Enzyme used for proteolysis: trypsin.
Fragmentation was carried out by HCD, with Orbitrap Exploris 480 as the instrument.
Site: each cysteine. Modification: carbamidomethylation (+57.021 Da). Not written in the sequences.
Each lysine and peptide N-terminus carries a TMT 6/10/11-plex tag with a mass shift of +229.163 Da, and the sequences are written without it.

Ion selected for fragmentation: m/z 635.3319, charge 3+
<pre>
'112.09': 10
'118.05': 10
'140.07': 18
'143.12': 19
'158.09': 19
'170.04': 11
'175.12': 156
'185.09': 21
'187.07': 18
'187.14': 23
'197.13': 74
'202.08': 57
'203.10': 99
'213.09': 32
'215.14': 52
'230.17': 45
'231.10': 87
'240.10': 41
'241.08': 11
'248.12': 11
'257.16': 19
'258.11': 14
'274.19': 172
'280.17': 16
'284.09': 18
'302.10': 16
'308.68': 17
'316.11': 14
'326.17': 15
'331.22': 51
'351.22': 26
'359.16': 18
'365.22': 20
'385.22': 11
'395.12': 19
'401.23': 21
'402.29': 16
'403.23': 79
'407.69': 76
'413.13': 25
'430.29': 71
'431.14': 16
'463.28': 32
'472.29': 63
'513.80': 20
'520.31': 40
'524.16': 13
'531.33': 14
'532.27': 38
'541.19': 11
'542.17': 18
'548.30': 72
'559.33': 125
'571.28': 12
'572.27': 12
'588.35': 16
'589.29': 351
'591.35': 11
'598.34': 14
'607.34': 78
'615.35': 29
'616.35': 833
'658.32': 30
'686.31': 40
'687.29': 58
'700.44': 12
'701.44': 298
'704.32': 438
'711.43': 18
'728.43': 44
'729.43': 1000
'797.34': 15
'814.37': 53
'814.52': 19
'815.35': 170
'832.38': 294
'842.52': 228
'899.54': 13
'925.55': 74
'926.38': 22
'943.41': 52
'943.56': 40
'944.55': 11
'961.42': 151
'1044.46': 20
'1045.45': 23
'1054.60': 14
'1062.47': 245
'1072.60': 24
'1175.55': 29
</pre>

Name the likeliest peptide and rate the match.
TVEGIITEQN(+0.98)GEEVR [secure]

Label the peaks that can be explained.
112.09 Imm-R-NH3 | 158.09 y1-NH3 | 175.12 y1 | 187.07 internal-EG | 187.14 internal-IT-CO | 197.13 internal-IT-H2O | 203.10 internal-TE-CO | 213.09 internal-TE-H2O | 215.14 internal-IT | 230.17 whole tag | 231.10 internal-TE | 240.10 internal-EQ-H2O | 257.16 y2-NH3 | 258.11 internal-EQ | 274.19 y2 | 284.09 internal-N(+0.98)GE-H2O | 302.10 internal-N(+0.98)GE | 316.11 internal-GEE | 331.22 b1 | 359.16 internal-TEQ | 385.22 y3-H2O | 402.29 a2 | 403.23 y3 | 407.69 y7-H2O²⁺ | 430.29 b2 | 431.14 internal-N(+0.98)GEE | 531.33 a3 | 532.27 y4 | 559.33 b3 | 571.28 y5-H2O | 572.27 y5-NH3 | 588.35 a4 | 589.29 y5 | 598.34 b4-H2O | 616.35 b4 | 686.31 y6-H2O | 687.29 y6-NH3 | 701.44 a5 | 704.32 y6 | 711.43 b5-H2O | 729.43 b5 | 814.37 y7-H2O | 814.52 a6 | 815.35 y7-NH3 | 832.38 y7 | 842.52 b6 | 925.55 b7-H2O | 943.41 y8-H2O | 943.56 b7 | 961.42 y8 | 1044.46 y9-H2O | 1045.45 y9-NH3 | 1054.60 b8-H2O | 1062.47 y9 | 1072.60 b8 | 1175.55 y10

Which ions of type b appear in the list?
b1, b2, b3, b4, b5, b6, b7 and b8.